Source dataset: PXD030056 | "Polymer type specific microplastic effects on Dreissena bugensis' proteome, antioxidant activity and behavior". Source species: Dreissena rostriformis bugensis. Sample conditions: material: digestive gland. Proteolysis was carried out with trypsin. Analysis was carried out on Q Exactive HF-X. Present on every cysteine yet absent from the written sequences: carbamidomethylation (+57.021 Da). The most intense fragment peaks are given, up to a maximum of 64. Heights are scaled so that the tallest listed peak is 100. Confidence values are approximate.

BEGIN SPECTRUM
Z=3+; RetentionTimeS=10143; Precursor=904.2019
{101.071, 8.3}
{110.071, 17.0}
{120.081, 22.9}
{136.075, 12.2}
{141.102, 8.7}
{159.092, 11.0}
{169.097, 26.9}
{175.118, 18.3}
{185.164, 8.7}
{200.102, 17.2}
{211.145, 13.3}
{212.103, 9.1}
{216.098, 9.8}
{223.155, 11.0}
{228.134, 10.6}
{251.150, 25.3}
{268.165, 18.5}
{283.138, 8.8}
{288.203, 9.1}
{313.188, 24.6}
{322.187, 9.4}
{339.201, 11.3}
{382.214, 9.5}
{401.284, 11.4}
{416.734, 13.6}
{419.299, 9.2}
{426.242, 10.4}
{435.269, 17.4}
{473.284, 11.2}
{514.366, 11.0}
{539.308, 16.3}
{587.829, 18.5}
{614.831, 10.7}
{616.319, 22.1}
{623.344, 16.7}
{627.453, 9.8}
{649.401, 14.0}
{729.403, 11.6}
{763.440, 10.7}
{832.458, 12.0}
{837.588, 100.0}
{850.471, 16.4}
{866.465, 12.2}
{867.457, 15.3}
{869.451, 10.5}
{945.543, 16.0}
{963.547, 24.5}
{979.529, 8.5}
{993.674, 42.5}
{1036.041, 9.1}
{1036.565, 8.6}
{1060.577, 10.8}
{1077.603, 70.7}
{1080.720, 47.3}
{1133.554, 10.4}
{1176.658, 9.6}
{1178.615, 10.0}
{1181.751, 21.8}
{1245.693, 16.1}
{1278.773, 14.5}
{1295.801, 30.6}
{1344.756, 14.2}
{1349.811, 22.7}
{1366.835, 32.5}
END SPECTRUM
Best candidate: no reliable match